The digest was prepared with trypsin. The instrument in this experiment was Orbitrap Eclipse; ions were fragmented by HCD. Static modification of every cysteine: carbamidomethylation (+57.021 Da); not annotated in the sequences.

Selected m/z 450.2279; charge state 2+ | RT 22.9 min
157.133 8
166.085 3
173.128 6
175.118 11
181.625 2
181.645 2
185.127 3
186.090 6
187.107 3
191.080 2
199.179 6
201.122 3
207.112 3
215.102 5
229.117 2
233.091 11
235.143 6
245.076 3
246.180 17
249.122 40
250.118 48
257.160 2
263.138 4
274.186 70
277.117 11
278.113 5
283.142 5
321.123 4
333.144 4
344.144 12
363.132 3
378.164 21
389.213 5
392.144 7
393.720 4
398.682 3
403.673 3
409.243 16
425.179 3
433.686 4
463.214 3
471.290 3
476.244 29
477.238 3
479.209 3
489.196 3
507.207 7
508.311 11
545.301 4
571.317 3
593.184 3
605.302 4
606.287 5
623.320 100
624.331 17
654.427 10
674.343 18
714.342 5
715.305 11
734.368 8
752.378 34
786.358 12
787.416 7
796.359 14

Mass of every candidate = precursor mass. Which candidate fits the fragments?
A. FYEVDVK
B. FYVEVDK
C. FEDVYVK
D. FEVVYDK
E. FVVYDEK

Option C, FEDVYVK. Tally of matched b and y ions: 2 for A, 1 for B, 6 for C, 2 for D and 1 for E.

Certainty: fairly confident
Fragment assignments:
y2	246.180
a2	249.122
b2	277.117
int(EDV)	344.144
int(DVY)	378.164
b3	392.144
y3	409.243
int(EDVY)	507.207
y4	508.311
y6-H2O	734.368
y6	752.378